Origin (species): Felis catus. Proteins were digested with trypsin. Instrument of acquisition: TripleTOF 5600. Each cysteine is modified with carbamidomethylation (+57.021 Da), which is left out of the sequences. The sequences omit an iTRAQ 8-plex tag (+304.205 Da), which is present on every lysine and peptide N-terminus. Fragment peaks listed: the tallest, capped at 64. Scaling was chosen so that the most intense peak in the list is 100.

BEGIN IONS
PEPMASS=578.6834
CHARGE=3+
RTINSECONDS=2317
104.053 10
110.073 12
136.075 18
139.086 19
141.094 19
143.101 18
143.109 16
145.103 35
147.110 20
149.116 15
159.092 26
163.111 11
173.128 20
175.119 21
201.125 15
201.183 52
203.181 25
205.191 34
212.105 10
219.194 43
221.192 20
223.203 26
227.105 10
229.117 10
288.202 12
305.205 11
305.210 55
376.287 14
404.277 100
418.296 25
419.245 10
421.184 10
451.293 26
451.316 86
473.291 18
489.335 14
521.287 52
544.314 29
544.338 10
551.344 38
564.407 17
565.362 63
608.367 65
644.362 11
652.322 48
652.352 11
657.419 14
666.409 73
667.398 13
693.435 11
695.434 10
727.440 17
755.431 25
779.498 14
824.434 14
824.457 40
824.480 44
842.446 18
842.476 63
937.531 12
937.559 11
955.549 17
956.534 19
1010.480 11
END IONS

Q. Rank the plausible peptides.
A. VFGFSLITNK (99%)

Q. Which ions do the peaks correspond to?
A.
| m/z | ion |
|---|---|
| 305.210 | tag ion |
| 376.287 | a1 |
| 404.277 | b1 |
| 451.316 | y1 |
| 551.344 | b2 |
| 565.362 | y2 |
| 608.367 | b3 |
| 666.409 | y3 |
| 727.440 | a4 |
| 755.431 | b4 |
| 779.498 | y4 |
| 824.457 | b5-H2O |
| 842.476 | b5 |
| 937.531 | b6-H2O |
| 955.549 | b6 |